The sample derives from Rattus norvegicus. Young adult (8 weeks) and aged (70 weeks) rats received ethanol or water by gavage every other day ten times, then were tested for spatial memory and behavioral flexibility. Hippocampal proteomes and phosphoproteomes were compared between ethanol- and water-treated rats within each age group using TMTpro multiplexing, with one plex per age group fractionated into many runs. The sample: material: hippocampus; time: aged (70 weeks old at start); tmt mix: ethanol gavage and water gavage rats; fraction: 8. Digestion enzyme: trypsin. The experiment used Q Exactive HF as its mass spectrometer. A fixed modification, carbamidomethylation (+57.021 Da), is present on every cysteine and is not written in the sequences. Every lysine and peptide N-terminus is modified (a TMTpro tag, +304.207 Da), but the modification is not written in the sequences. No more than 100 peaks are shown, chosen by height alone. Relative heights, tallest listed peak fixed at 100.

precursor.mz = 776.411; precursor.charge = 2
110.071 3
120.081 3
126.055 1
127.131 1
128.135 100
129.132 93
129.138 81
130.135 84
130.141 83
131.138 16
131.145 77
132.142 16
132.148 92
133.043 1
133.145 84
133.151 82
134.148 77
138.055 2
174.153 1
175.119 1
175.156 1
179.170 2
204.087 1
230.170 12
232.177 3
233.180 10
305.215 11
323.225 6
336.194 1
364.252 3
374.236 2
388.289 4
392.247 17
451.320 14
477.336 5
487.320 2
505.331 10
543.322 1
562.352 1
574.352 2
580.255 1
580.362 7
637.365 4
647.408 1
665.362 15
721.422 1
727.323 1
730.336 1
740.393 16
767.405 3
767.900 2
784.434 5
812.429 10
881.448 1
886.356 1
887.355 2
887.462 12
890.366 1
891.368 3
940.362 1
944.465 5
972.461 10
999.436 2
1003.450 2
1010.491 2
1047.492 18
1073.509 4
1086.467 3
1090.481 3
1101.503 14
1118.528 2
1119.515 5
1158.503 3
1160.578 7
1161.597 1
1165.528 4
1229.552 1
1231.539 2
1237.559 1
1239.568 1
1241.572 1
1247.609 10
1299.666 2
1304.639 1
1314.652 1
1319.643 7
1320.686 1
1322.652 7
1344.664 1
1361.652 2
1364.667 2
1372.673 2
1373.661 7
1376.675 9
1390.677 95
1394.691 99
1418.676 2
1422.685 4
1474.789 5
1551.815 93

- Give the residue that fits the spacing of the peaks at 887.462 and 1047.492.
  The step is 160.030; cysteine (C) with carbamidomethylation has residue mass 160.031 and matches it.

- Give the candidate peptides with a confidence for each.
  1. SICFCEK | firm

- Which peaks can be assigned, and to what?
  451.320 y1, 580.362 y2, 740.393 y3, 887.462 y4, 1047.492 y5, 1160.578 y6, 392.247 b1, 505.331 b2, 665.362 b3, 812.429 b4, 972.461 b5, 1101.503 b6, 562.352 y2-H2O, 487.320 b2-H2O, 364.252 a1, 477.336 a2, 637.365 a3, 784.434 a4, 944.465 a5, 1073.509 a6, 767.405 precursor-H2O^2+, 1551.815 precursor, 120.081 immonium F, 133.043 immonium C(cam), 305.215 tag ion, 127.131 reporter, 128.135 reporter, 129.132 reporter, 129.138 reporter, 130.135 reporter, 130.141 reporter, 131.138 reporter, 131.145 reporter, 132.142 reporter, 132.148 reporter, 133.145 reporter, 133.151 reporter, 134.148 reporter, 767.900 precursor-H2O^2+ iso1

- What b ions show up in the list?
  b1, b2, b3, b4, b5 and b6.

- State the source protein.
  E3 ubiquitin-protein ligase RNF14 (Rnf14, A6J3G1), residues 226 to 232 (not unique: other genes encoding it, 1).

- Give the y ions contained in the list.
  y1, y2, y3, y4, y5 and y6.